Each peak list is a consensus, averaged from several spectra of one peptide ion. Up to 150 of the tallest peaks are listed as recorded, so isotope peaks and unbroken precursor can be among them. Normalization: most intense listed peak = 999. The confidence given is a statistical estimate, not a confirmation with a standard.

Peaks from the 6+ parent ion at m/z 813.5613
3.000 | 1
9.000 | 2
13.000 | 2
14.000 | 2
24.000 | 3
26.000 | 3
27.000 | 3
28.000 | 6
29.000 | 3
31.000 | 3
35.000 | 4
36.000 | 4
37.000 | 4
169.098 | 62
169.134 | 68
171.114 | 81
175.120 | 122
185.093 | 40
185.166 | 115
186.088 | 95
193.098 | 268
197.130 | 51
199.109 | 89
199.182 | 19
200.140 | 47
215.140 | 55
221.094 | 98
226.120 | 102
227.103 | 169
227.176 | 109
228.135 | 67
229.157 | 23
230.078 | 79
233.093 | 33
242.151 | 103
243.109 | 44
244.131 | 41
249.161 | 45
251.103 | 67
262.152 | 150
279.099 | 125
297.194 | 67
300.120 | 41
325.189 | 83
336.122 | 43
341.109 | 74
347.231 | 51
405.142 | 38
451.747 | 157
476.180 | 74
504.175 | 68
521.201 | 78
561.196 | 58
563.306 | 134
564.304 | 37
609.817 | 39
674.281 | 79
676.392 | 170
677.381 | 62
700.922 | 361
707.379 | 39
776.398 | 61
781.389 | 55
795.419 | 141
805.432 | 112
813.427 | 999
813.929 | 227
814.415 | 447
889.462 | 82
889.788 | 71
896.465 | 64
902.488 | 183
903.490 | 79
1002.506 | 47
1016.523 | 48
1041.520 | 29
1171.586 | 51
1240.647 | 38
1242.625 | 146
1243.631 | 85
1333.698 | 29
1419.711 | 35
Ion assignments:
- y3 +TVK, 347.231
- y5 +SE, 563.306
- y6 +I, 676.392
- y7 +E, 805.432
- y8 +P, 902.488
- y8++, 451.747
- y9 +N, 1016.523
- y11 +PE, 1242.625
- b2 +GY, 221.094
- b3 +D, 336.122
- b5 +NA, 521.201
- y2-NH3, 229.157
- b5-NH3, 504.175
- b6-NH3, 561.196
- b7-NH3, 674.281
- a2, 193.098
- internal-PAG, 226.120
- internal-AGV, 228.135
- internal-AGL, 242.151
- internal-NAG, 243.109
- internal-PAGV, 325.189
- y5 M+1, 564.304
- y8 M+1, 903.490
- y11 M+1, 1243.631
Likeliest peptide: GYDNAGLYDPAGVGGTHVMYVLHHADKPN[+0.9840]LYHGLPENPEISETVK [75%]; alternatively GYDN[+0.9840]AGLYDPAGVGGTHVMYVLHHADKPNLYHGLPENPEISETVK [10%]
Source protein: Formate dehydrogenase-O iron-sulfur subunit (fdoH, P0AAJ5) | Residues: 207-251 | Species: Escherichia coli

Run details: The biological material was derived from Escherichia coli. The spectra were recorded with HCD fragmentation.